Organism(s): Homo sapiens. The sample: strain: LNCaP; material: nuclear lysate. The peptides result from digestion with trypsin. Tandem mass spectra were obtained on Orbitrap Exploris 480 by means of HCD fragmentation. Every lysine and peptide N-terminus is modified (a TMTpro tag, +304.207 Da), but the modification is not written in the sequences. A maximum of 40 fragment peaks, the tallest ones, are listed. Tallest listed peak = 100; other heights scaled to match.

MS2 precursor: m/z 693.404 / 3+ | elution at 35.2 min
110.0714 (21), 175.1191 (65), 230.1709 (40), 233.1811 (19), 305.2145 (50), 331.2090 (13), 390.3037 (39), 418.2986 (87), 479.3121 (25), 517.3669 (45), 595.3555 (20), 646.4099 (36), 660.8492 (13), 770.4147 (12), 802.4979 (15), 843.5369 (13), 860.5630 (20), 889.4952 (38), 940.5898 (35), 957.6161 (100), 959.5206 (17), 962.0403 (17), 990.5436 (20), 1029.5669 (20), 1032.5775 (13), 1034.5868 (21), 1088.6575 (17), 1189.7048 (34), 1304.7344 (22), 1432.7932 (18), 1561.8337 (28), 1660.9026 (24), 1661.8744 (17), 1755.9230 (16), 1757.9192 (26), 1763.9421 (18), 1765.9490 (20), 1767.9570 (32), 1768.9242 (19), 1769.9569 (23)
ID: IVEQDTMPPKGVR
ID confidence: 99%
Elemental formula: C79[13C]14H158N20[15N]4O26S
Bond coverage: 10 of 12
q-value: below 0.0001
Residues the ladder does not order: P9-K10, G11-V12
What each peak is:
110.0714 21 ?
175.1191 65 y1+
230.1709 40 ?
233.1811 19 ?
305.2145 50 cleaved tag
331.2090 13 y3+
390.3037 39 a1+
418.2986 87 b1+
479.3121 25 y6++
517.3669 45 b2+
595.3555 20 y8++
646.4099 36 b3+
660.8492 13 ?
770.4147 12 ?
802.4979 15 ?
843.5369 13 y5-NH3+
860.5630 20 y5+
889.4952 38 b5+
940.5898 35 y6-NH3+
957.6161 100 y6+
959.5206 17 ?
962.0403 17 ?
990.5436 20 b6+
1029.5669 20 ?
1032.5775 13 ?
1034.5868 21 ?
1088.6575 17 y7+
1189.7048 34 y8+
1304.7344 22 y9+
1432.7932 18 y10+
1561.8337 28 y11+
1660.9026 24 y12+
1661.8744 17 ?
1755.9230 16 ?
1757.9192 26 ?
1763.9421 18 ?
1765.9490 20 ?
1767.9570 32 ?
1768.9242 19 ?
1769.9569 23 ?